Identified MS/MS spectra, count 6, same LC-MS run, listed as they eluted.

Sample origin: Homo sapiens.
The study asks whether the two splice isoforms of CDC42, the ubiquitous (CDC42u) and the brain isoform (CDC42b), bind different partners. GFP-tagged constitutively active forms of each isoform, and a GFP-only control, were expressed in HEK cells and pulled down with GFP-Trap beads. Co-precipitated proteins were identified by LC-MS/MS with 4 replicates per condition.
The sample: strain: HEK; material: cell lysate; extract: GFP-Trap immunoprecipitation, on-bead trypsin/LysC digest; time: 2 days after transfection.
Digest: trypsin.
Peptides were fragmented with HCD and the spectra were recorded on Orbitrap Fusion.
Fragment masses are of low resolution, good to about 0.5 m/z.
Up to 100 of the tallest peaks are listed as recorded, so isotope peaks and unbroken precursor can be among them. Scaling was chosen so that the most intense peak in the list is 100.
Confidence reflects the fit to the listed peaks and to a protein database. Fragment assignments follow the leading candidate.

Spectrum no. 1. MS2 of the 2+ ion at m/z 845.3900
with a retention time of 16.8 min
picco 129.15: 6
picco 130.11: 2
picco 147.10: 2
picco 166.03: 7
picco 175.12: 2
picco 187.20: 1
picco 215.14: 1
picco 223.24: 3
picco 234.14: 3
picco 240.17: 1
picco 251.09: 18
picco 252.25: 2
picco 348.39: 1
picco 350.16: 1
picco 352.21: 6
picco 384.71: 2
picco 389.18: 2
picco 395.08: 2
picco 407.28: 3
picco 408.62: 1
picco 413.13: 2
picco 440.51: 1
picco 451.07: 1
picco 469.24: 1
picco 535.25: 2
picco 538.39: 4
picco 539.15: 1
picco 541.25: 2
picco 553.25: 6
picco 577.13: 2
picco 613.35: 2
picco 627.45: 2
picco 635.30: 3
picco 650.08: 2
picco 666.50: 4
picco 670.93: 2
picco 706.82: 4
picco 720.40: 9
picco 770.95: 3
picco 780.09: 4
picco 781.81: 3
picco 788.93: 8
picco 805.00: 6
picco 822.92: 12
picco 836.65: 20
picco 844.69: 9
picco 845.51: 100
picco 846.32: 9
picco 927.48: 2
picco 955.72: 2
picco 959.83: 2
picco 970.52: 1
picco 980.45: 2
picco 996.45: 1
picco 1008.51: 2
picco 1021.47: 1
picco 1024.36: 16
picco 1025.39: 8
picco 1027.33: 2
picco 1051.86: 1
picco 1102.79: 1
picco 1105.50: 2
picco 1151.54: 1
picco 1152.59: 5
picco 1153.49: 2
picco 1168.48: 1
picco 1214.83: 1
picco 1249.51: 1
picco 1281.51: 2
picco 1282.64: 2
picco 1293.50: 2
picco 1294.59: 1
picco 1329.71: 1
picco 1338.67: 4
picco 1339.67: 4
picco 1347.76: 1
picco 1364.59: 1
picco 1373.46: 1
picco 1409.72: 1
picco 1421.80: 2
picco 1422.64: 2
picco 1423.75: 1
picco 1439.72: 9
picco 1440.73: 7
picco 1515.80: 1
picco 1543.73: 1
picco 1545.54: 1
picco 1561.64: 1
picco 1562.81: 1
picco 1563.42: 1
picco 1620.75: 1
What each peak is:
y_1-H2O 129.15
y_1 147.10
y_2-NH3 187.20
a_2 223.24
b_2 251.09
b_3 352.21
b_5 538.39
y_10^2+ 577.13
b_6 666.50
y_13^2+ 720.40
y_14-H2O^2+ 780.09
y_14^2+ 788.93
precursor-H2O^2+ 836.65
y_8 927.48
y_9 1024.36
y_9 iso1 1025.39
y_10 1152.59
y_10 iso1 1153.49
y_11 1281.51
y_12 1338.67
y_12 iso1 1339.67
y_13 1439.72
y_13 iso1 1440.73
a_14 1515.80
b_14 1543.73
ID: IHTGEKPYQCPECGK
Confidence in the match: 90%

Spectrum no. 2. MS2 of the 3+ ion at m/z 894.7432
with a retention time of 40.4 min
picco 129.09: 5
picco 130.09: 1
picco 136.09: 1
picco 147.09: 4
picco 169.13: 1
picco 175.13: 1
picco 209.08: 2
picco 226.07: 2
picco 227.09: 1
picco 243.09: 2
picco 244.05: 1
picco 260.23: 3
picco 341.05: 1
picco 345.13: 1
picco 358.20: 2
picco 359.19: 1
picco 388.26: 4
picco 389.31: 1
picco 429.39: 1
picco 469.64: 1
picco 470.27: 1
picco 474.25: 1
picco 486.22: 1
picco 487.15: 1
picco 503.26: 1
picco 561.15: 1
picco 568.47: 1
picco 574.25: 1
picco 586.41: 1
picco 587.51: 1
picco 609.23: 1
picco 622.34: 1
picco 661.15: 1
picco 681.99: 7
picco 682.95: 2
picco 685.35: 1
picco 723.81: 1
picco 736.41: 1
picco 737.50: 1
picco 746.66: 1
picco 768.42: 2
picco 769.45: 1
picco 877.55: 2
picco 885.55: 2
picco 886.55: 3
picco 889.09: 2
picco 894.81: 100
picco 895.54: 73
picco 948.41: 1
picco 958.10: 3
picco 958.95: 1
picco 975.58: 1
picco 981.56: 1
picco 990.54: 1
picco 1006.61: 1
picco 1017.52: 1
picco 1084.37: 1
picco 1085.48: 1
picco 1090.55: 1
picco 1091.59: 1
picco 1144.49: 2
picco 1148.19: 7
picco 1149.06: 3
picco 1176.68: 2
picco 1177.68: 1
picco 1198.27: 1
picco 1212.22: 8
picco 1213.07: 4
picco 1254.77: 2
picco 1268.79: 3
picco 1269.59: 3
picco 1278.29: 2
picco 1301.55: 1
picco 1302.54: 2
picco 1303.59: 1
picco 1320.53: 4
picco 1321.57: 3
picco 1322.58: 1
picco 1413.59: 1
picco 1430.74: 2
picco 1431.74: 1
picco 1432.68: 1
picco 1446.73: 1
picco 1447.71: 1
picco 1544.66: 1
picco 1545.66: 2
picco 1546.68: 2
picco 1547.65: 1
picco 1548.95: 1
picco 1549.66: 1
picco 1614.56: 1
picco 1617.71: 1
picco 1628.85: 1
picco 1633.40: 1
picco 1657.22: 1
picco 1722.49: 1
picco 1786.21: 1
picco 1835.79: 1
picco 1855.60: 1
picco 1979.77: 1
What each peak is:
y_1-H2O 129.09
y_1 147.09
y_2 260.23
y_4 388.26
y_4 iso1 389.31
a_5 474.25
y_5-NH3 486.22
y_5 503.26
b_10^2+ 561.15
y_6 574.25
b_12^2+ 661.15
y_13^2+ 681.99
y_14-H2O^2+ 737.50
y_8 768.42
y_8 iso1 769.45
y_18^2+ 948.41
b_17^2+ 958.10
b_18^2+ 1006.61
b_20^2+ 1090.55
b_21^2+ 1148.19
b_22^2+ 1176.68
b_23^2+ 1212.22
b_24^2+ 1268.79
b_12-H2O 1302.54
b_12-H2O iso1 1303.59
b_12 1320.53
b_12 iso1 1321.57
ID: [+42.0106]-AMAEGERTECAEPPRDEPPADGALK
Confidence in the match: 90%

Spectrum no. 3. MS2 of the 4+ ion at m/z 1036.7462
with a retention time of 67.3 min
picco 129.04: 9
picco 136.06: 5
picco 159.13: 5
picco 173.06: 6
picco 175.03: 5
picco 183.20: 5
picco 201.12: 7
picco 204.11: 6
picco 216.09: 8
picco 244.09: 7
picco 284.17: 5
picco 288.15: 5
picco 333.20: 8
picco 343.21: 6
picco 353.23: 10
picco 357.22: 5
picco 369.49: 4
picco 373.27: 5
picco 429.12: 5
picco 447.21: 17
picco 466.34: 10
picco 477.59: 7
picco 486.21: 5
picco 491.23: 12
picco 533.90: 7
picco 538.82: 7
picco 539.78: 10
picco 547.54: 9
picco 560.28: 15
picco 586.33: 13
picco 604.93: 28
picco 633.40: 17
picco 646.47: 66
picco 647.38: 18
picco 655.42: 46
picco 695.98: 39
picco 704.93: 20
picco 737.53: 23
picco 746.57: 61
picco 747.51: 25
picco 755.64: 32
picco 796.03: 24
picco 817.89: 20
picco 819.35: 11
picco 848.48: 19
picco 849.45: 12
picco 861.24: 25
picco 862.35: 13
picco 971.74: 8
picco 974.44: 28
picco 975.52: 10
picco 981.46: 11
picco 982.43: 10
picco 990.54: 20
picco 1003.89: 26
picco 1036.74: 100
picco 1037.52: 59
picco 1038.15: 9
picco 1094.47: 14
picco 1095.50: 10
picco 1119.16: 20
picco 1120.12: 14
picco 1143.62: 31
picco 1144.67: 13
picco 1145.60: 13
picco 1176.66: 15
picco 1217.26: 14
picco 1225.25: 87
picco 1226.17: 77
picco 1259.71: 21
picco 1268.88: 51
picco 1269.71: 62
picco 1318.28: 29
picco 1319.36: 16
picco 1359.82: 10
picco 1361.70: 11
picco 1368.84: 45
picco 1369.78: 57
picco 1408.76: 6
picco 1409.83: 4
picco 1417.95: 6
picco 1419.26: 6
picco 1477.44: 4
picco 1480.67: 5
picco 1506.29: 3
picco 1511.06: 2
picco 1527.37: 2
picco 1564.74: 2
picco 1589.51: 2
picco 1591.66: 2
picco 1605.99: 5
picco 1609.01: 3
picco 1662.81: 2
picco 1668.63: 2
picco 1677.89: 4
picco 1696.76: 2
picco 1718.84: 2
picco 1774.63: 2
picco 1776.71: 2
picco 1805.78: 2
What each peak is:
y_1-H2O 129.04
imm(Y) 136.06
imm(W) 159.13
y_2 204.11
b_2 216.09
y_3 333.20
b_3 353.23
y_4-H2O 429.12
y_4 447.21
b_4 466.34
b_9^2+ 491.23
b_10^2+ 547.54
y_5 560.28
b_11^2+ 604.93
b_12^2+ 655.42
b_13^2+ 704.93
y_22^3+ 746.57
b_14^2+ 755.64
b_16^2+ 848.48
y_7 861.24
y_7 iso1 862.35
y_8 974.44
y_8 iso1 975.52
b_9 981.46
y_19^2+ 990.54
b_10 1094.47
b_10 iso1 1095.50
y_22^2+ 1119.16
y_23^2+ or y_10 1176.66
y_24^2+ 1225.25
y_25^2+ 1268.88
y_26^2+ 1318.28
y_12 1361.70
y_27^2+ 1368.84
b_13 1408.76
b_13 iso1 1409.83
y_28^2+ 1417.95
b_31-H2O^2+ 1511.06
b_15-NH3 1591.66
y_16 1718.84
b_17-H2O 1774.63
y_17 1805.78
ID: TNHIGHTGYLNTVTVSPDGSLCASGGKDGQAMLWDLNEGK
Confidence in the match: 90%

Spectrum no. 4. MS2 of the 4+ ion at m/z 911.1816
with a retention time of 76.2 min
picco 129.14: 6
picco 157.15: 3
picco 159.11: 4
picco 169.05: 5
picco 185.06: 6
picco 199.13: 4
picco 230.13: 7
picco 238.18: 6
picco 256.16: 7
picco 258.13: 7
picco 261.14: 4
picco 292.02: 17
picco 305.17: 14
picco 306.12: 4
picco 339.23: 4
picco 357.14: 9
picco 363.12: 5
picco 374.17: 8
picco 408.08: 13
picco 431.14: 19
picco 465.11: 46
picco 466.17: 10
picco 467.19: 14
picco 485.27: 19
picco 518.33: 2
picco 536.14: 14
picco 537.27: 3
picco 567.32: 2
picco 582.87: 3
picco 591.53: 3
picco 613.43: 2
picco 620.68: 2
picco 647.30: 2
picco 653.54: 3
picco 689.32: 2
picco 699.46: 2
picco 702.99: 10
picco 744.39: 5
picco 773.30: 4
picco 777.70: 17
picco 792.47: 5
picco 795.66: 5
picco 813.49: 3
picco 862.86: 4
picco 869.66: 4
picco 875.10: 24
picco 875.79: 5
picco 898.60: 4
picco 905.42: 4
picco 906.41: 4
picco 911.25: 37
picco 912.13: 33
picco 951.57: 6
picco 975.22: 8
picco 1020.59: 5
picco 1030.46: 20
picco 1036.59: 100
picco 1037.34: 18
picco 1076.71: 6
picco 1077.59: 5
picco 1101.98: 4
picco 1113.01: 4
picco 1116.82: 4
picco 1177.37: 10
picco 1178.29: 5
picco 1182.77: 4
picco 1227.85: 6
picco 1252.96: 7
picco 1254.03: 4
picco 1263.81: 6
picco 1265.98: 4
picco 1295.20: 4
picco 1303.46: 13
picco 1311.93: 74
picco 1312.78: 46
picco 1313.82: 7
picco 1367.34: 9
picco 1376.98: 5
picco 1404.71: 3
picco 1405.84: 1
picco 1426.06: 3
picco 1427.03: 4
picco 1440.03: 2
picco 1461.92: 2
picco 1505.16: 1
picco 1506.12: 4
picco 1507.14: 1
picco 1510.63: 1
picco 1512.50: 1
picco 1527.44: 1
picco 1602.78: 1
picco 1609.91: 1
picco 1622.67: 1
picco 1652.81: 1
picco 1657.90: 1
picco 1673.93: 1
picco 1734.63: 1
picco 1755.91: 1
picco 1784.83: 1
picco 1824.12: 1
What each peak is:
y_1-H2O 129.14
y_2 261.14
b_2 305.17
b_3 408.08
b_4 465.11
b_4 iso1 466.17
y_4 518.33
b_5 536.14
b_5 iso1 537.27
y_5 647.30
y_12^2+ 744.39
b_8-H2O 773.30
y_23^3+ 875.10
y_26^3+ 975.22
y_28^3+ 1036.59
y_20^2+ 1177.37
y_21^2+ 1227.85
y_23^2+ 1311.93
y_13 1602.78
ID: [+42.0106]-MMCGAPSATQPATAETQHIADQVRSQLEEKENK
Confidence in the match: 90%

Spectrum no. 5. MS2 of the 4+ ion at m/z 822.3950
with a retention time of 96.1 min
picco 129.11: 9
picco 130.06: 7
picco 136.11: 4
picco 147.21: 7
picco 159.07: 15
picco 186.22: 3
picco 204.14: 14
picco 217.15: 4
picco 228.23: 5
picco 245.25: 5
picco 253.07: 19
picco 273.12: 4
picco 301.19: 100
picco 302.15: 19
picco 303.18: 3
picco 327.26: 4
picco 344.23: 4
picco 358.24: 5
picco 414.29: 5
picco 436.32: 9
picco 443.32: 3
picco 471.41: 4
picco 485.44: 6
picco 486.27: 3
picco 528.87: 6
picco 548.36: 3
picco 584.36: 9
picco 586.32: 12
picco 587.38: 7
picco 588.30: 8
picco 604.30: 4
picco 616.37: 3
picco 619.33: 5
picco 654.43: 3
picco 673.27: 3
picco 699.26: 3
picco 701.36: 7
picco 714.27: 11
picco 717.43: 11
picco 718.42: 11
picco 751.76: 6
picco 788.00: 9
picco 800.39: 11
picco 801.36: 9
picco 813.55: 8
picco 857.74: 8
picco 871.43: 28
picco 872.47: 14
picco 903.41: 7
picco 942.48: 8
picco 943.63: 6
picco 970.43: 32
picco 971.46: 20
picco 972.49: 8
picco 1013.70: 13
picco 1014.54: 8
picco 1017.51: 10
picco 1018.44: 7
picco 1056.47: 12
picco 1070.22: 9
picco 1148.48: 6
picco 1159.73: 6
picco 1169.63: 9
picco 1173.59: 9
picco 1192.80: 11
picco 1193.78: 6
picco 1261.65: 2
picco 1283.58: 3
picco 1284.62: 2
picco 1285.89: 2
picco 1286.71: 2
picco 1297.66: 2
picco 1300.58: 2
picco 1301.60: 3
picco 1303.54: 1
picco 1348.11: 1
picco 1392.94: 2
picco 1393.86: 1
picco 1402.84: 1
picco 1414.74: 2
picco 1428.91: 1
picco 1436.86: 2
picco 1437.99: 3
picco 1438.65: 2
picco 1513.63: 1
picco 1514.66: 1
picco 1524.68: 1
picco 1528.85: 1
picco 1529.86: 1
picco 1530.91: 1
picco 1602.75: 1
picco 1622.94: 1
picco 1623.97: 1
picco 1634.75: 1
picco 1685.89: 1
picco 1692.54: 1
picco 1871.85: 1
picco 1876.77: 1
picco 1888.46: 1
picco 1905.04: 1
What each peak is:
y_1-H2O 129.11
y_1 147.21
imm(W) 159.07
y_2-H2O 186.22
y_2 204.14
b_2 253.07
y_3 301.19
y_4 414.29
b_8^2+ 436.32
y_5 485.44
y_6 588.30
b_6 701.36
y_7 717.43
b_7 800.39
b_8 871.43
b_8 iso1 872.47
y_8 903.41
a_9 942.48
b_9 970.43
b_9 iso1 971.46
b_19^2+ 1013.70
y_9 1017.51
y_9 iso1 1018.44
b_20^2+ 1070.22
y_10 1148.48
b_22^2+ 1192.80
y_11 1261.65
b_23^2+ 1285.89
ID: DHPFGFVAVPTKNPDGTMNLMNWECAIPGK
Confidence in the match: 90%

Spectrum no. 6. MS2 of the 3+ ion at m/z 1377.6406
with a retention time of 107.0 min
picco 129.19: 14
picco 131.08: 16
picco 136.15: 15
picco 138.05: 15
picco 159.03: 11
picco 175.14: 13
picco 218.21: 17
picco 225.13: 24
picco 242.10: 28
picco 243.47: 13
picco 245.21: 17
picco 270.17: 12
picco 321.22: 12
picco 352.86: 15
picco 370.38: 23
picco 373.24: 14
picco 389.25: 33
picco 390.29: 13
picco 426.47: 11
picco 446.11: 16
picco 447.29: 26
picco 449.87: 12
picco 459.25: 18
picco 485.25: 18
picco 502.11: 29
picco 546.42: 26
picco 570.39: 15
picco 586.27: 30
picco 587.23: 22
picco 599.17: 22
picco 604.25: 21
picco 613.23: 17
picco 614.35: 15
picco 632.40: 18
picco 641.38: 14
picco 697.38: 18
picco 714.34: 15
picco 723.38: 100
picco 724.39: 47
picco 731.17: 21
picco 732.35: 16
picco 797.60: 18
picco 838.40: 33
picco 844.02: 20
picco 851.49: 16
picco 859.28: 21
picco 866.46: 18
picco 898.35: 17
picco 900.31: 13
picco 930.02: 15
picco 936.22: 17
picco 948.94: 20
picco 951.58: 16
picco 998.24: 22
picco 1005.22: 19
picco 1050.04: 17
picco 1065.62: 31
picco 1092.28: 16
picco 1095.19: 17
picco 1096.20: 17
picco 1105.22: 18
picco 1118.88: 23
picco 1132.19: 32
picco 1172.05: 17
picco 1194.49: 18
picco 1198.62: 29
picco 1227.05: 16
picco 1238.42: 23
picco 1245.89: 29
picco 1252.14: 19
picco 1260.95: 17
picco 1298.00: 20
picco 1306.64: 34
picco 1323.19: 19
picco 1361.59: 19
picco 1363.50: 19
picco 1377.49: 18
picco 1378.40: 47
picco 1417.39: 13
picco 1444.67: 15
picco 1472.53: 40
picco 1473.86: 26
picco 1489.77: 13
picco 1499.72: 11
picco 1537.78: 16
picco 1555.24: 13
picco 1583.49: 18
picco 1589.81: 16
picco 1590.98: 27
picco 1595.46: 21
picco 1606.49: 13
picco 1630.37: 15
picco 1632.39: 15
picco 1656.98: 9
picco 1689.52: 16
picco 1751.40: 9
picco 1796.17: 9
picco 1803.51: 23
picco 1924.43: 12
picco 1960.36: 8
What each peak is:
imm(Y) 136.15
imm(W) 159.03
y_2 218.21
b_2-NH3 225.13
b_2 242.10
y_5^2+ 245.21
b_4 485.25
b_5 632.40
b_6-NH3 714.34
y_7 723.38
y_7 iso1 724.39
y_8 838.40
y_9 951.58
y_21^2+ 1118.88
b_21-H2O^2+ 1132.19
b_29^2+ 1590.98
ID: LQQDFVADWCSEGECLAAINSTYNTSGYILDPHTAVAK
Confidence in the match: 90%